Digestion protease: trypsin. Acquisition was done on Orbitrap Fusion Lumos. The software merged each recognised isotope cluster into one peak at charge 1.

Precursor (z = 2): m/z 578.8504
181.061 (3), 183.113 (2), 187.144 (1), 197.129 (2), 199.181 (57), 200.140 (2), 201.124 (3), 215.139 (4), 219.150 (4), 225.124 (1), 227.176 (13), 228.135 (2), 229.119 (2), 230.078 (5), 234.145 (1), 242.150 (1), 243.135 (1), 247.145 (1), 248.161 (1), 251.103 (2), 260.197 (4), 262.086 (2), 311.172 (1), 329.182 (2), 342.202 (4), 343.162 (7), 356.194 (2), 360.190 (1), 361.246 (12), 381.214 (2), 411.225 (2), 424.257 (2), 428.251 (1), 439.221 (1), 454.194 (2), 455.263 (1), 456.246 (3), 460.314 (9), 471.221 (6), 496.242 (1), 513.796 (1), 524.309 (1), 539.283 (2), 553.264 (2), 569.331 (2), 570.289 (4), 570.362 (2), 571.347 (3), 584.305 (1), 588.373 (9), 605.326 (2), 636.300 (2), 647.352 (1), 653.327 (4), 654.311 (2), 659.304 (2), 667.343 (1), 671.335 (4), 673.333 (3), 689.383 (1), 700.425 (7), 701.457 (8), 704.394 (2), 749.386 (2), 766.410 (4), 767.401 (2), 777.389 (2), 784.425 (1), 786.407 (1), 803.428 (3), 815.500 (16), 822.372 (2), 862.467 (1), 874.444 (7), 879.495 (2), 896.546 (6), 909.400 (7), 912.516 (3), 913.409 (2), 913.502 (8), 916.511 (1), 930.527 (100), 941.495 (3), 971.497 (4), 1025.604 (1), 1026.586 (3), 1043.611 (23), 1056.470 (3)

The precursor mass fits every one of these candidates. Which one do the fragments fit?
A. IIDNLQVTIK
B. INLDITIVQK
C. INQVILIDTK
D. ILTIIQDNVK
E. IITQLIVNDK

(A)

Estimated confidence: 99%
Peak identities: 183.113 -> int(VT-H2O) | 187.144 -> int(TI-CO) | 197.129 -> int(TI-H2O) | 199.181 -> a2 | 200.140 -> int(NL-CO) | 201.124 -> int(VT) | 215.139 -> int(TI) | 227.176 -> b2 | 228.135 -> int(NL) | 229.119 -> int(ID) | 230.078 -> int(DN) | 242.150 -> int(LQ) | 260.197 -> y2 | 311.172 -> int(QVT-H2O) | 329.182 -> int(QVT) | 342.202 -> b3 | 343.162 -> int(IDN) | 356.194 -> int(NLQ) | 361.246 -> y3 | 428.251 -> a4 | 439.221 -> b4-NH3 | 455.263 -> int(NLQV) | 456.246 -> b4 | 460.314 -> y4 | 471.221 -> int(DNLQ) | 513.796 -> y9-NH3 2+ | 569.331 -> b5 | 570.362 -> y5-H2O | 571.347 -> y5-NH3 | 588.373 -> y5 | 701.457 -> y6 | 815.500 -> y7 | 879.495 -> b8-H2O | 912.516 -> y8-H2O | 913.502 -> y8-NH3 | 930.527 -> y8 | 1025.604 -> y9-H2O | 1026.586 -> y9-NH3 | 1043.611 -> y9